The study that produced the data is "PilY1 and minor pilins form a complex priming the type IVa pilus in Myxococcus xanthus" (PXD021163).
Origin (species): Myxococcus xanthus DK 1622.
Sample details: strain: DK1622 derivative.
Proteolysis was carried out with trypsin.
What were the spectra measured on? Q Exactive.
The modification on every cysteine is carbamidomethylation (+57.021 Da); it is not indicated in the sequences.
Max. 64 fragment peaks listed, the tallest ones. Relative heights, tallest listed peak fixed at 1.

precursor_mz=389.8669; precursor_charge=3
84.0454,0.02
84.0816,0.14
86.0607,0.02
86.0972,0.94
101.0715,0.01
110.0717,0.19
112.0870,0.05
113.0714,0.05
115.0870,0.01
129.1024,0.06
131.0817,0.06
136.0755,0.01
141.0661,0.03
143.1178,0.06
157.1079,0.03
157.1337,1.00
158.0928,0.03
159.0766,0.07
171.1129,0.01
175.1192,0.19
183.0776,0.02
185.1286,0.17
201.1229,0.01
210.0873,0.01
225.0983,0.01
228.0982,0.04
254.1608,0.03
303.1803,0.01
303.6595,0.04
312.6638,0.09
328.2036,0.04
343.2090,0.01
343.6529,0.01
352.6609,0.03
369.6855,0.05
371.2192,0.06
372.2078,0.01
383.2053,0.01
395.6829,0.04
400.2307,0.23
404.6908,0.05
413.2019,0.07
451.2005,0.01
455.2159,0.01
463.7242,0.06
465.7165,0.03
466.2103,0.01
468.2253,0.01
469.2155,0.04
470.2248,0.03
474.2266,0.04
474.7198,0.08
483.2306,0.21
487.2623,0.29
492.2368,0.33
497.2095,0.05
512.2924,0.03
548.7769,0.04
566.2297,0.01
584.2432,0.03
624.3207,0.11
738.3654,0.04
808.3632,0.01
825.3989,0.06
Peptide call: ALGTSNHSPQR
Certainty: 99%
Modifications: none; Molecular formula: C47H78N18O17; Share of listed intensity explained: 82%; Bond coverage: 10 of 10; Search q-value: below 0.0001; Protein match: Oxidoreductase, aldo/keto reductase family (MXAN_0391, Q1DFB1)
Interpreted peaks:
84.0454,0.02 immonium Q-NH3
84.0816,0.14 unknown
86.0607,0.02 unknown
86.0972,0.94 immonium L/I
101.0715,0.01 immonium Q
110.0717,0.19 immonium H
112.0870,0.05 immonium R-NH3
113.0714,0.05 unknown
115.0870,0.01 unknown
129.1024,0.06 unknown
131.0817,0.06 internal GT-CO
136.0755,0.01 unknown
141.0661,0.03 internal GT-H2O
143.1178,0.06 internal LG-CO
157.1079,0.03 y1-H2O
157.1337,1.00 a2
158.0928,0.03 y1-NH3
159.0766,0.07 internal GT
171.1129,0.01 internal LG
175.1192,0.19 y1
183.0776,0.02 unknown
185.1286,0.17 b2
201.1229,0.01 unknown
210.0873,0.01 unknown
225.0983,0.01 internal HS
228.0982,0.04 unknown
254.1608,0.03 unknown
303.1803,0.01 y2
303.6595,0.04 y5-H2O(2+)
312.6638,0.09 y5(2+)
328.2036,0.04 unknown
343.2090,0.01 unknown
343.6529,0.01 unknown
352.6609,0.03 unknown
369.6855,0.05 y6(2+)
371.2192,0.06 unknown
372.2078,0.01 unknown
383.2053,0.01 y3-NH3
395.6829,0.04 unknown
400.2307,0.23 y3
404.6908,0.05 y7-NH3(2+)
413.2019,0.07 y7(2+)
451.2005,0.01 unknown
455.2159,0.01 y8-NH3(2+)
463.7242,0.06 y8(2+)
465.7165,0.03 unknown
466.2103,0.01 unknown
468.2253,0.01 unknown
469.2155,0.04 unknown
470.2248,0.03 unknown
474.2266,0.04 unknown
474.7198,0.08 unknown
483.2306,0.21 y9-H2O(2+)
487.2623,0.29 y4
492.2368,0.33 y9(2+)
497.2095,0.05 unknown
512.2924,0.03 unknown
548.7769,0.04 y10(2+)
566.2297,0.01 unknown
584.2432,0.03 unknown
624.3207,0.11 y5
738.3654,0.04 y6
808.3632,0.01 y7-NH3
825.3989,0.06 y7